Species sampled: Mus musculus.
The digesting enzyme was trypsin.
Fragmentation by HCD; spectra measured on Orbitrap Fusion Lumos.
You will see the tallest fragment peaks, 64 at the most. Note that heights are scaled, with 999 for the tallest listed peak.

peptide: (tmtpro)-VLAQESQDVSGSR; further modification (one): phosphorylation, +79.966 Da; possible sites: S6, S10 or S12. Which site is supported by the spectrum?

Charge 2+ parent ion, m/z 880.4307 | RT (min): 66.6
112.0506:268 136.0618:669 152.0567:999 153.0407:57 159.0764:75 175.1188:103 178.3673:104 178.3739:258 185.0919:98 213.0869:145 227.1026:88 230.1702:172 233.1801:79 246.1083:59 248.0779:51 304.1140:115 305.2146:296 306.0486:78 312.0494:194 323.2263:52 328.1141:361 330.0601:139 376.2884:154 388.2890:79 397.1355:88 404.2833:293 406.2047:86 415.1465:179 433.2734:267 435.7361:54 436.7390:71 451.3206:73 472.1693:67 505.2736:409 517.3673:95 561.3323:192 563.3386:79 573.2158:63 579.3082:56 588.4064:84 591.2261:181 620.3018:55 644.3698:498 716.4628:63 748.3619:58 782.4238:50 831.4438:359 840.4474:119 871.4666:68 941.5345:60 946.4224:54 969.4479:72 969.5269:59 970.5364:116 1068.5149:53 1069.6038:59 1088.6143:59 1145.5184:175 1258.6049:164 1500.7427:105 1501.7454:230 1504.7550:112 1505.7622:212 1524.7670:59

S6 is the site: (tmtpro)-VLAQES(ph)QDVSGSR. Modification at S6 explains y4 at 406.2047, y5 at 505.2736 and y7 at 748.3619; modification at S10 does not. It is S6, and not S12, that fits y4 at 406.2047, y5 at 505.2736 and y7 at 748.3619.

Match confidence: 0.99
Fragment matches: y1 at 175.1188, cleaved tag at 305.2146, a1 at 376.2884, b1 at 404.2833, y4 at 406.2047, y5 at 505.2736, b2 at 517.3673, b3 at 588.4064, y6 at 620.3018, b4 at 716.4628, y7 at 748.3619, precursor-H3PO4++ at 831.4438, y9-H3PO4 at 946.4224, y11-H3PO4 at 1145.5184, y12-H3PO4 at 1258.6049